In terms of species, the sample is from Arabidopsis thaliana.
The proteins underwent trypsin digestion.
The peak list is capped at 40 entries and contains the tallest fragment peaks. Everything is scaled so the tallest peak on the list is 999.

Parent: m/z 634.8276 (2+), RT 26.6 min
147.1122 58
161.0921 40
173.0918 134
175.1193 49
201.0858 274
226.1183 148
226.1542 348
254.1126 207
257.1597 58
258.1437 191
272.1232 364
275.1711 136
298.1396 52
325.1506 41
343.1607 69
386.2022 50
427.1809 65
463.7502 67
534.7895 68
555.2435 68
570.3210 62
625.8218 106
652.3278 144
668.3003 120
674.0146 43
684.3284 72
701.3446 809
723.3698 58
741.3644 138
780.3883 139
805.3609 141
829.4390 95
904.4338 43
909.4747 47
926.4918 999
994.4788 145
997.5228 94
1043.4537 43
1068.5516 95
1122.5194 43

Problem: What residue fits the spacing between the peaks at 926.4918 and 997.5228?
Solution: Observed 71.0310, residue mass 71.0371, matched to alanine (A).

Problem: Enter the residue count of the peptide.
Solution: 12 amino acid residues.

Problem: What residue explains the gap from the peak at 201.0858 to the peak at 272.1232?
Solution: gap=71.0374; residue=alanine (A); residue mass=71.0371

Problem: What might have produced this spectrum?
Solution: EAAAPKPAEEQK, very high

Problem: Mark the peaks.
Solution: y1 at 147.1122 | a2 at 173.0918 | b2 at 201.0858 | int. PK at 226.1542 | b3-H2O at 254.1126 | y2-H2O at 257.1597 | y2-NH3 at 258.1437 | b3 at 272.1232 | y2 at 275.1711 | int. PAE at 298.1396 | b4-H2O at 325.1506 | b4 at 343.1607 | y3-H2O at 386.2022 | int. PAEE at 427.1809 | y8++ at 463.7502 | y10++ at 534.7895 | int. PAEEQ at 555.2435 | precursor-H2O++ at 625.8218 | int. PKPAEE at 652.3278 | y6 at 701.3446 | y7 at 829.4390 | y8-NH3 at 909.4747 | y8 at 926.4918 | b10 at 994.4788 | y9 at 997.5228

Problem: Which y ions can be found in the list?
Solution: y1, y2, y6, y7, y8, y9 and y10.

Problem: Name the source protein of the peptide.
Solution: 14-3-3-like protein GF14 phi (GRF4, P46077), residues 254 to 265 (not unique: other genes encoding it, 2).

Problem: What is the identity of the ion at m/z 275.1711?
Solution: mz=275.1711; ion=y2; description=the last 2 residues (QK), charge 1+

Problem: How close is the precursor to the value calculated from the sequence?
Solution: Error in ppm: -0.1 (calculated m/z 634.8277).